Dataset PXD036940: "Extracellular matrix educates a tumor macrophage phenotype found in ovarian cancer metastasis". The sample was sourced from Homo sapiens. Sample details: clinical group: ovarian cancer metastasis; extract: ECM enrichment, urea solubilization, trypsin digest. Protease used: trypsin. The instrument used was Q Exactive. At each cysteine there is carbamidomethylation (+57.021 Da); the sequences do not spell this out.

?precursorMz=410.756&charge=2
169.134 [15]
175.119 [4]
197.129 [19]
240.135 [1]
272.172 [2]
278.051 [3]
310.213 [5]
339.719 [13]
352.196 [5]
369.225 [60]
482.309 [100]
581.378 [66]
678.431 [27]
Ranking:
1. AAVPLPPR, 55%
2. LPQLPPR, 25%
3. AAPVLPPR, 20%
Annotation (best match): int(VP-28) = 169.134, y1 = 175.119, int(VP) = 197.129, y2 = 272.172, int(VPL) = 310.213, y6^2 = 339.719, y3-17 = 352.196, y3 = 369.225, y4 = 482.309, y6 = 678.431